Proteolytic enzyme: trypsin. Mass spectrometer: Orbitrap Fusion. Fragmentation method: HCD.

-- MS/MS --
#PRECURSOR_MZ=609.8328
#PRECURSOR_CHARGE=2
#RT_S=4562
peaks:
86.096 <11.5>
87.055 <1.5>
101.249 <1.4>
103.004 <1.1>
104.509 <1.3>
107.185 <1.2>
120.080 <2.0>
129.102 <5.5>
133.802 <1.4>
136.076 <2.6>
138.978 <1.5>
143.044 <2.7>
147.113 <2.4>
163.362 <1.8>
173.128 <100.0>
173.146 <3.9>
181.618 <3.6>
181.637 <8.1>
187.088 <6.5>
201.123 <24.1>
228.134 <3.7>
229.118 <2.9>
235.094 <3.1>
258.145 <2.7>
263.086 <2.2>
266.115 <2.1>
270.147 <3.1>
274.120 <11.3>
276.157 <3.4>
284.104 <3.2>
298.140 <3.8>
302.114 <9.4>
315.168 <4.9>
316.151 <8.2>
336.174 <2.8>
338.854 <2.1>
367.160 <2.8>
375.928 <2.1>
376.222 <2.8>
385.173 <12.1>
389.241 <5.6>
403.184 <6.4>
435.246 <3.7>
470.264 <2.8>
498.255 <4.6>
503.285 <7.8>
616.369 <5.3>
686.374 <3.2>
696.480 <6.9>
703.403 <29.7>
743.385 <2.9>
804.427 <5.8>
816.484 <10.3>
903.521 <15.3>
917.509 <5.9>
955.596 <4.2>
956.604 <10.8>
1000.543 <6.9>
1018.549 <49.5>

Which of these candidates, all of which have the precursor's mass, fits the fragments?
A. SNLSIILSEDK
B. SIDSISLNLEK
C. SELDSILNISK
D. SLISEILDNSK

B
Matches (b and y ions) = 2 for A, 12 for B, 1 for C and 3 for D.

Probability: 99%
Peak annotations: L/I immonium at 86.096 | N immonium at 87.055 | y1-H2O at 129.102 | y1 at 147.113 | a2 at 173.128 | b2 at 201.123 | int. LN at 228.134 | int. ID at 229.118 | y2-H2O at 258.145 | y2 at 276.157 | b3-H2O at 298.140 | int. SLN at 315.168 | b3 at 316.151 | b4-H2O at 385.173 | y3 at 389.241 | b4 at 403.184 | int. LNLE at 470.264 | b5-H2O at 498.255 | y4 at 503.285 | y5 at 616.369 | y6-NH3 at 686.374 | y6 at 703.403 | y7 at 816.484 | y8 at 903.521 | y9-H2O at 1000.543 | y9 at 1018.549